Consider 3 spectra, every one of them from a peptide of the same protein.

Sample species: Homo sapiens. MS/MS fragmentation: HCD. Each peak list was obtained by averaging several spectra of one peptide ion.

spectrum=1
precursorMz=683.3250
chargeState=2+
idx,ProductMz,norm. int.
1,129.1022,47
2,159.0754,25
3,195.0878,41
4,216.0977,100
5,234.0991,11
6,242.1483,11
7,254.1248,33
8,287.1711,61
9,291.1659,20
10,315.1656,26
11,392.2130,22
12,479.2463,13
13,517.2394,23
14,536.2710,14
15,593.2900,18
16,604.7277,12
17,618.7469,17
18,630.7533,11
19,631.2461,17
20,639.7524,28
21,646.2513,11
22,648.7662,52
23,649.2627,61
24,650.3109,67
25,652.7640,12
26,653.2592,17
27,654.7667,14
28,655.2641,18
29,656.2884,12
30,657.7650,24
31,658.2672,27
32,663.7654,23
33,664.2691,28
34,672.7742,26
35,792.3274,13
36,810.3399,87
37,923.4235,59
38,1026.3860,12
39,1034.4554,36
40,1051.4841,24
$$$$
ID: TGGVQLC[Carbamidomethyl]GGGSTGSK, 0.99
Fragment assignments:
129.10 → y(1)-H2O
159.08 → b(2)
216.10 → b(3)
242.15 → QL internal
287.17 → a(4)
291.17 → y(3)
315.17 → b(4)
392.21 → y(4)
479.25 → y(5)
517.24 → y(11)-H2O(2+)
536.27 → y(6)
593.29 → y(7)
650.31 → y(8)
792.33 → y(9)-H2O
810.34 → y(9)
923.42 → y(10)
1034.46 → y(11)-NH3
1051.48 → y(11)

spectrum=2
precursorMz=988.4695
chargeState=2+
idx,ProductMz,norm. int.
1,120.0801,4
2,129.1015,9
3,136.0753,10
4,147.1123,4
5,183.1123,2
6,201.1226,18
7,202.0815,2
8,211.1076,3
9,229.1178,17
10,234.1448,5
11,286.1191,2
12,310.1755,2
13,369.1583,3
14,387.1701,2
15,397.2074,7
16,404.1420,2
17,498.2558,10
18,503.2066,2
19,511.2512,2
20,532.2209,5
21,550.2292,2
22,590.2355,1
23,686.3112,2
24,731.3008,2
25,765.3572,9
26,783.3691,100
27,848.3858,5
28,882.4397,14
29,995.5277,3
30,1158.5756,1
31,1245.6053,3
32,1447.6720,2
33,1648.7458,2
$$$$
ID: EVVGGSSDSYLVPGMTYSK, 0.99
Fragment assignments:
129.10 → y(1)-H2O
136.08 → Y immonium
147.11 → y(1)
201.12 → a(2)
202.08 → GGS internal
211.11 → b(2)-H2O
229.12 → b(2)
234.14 → y(2)
286.12 → PGM internal
310.18 → b(3)-H2O
387.17 → PGMT internal
397.21 → y(3)
498.26 → y(4)
511.25 → b(6)-H2O
550.23 → PGMTY internal
686.31 → y(6)
765.36 → y(7)-H2O
783.37 → y(7)
882.44 → y(8)
995.53 → y(9)
1158.58 → y(10)
1245.61 → y(11)
1447.67 → y(13)
1648.75 → y(16)

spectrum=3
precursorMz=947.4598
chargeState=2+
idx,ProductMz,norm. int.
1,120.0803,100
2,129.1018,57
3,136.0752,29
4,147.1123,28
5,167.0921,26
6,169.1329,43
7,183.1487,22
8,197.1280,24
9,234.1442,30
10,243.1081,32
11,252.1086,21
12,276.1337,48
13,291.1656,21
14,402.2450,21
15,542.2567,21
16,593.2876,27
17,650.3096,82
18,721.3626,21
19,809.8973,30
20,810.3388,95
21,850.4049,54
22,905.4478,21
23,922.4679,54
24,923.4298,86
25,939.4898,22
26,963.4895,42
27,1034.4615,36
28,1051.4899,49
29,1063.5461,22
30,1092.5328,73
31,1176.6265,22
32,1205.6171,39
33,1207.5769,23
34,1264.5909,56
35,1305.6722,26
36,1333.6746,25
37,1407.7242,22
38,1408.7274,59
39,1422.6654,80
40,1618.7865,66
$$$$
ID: FQPVGTGGVQLC[Carbamidomethyl]GGGSTGSK, 0.99
Fragment assignments:
120.08 → F immonium
129.10 → y(1)-H2O
147.11 → y(1)
169.13 → PV-CO internal
197.13 → PV internal
234.14 → y(2)
276.13 → b(2)
291.17 → y(3)
593.29 → y(7)
650.31 → y(8)
809.90 → y(18)(2+)
810.34 → y(9)
923.43 → y(10)
1034.46 → y(11)-NH3
1051.49 → y(11)
1207.58 → y(13)
1264.59 → y(14)
1422.67 → y(16)
1618.79 → y(18)

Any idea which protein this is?
Corneodesmosin (CDSN, Q15517).

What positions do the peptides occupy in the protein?
EVVGGSSDSYLVPGMTYSK (297-315), FQPVGTGGVQLCGGGSTGSK (369-388), TGGVQLCGGGSTGSK (374-388).

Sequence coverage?
Residue count: 39 covered of 529 total (7%).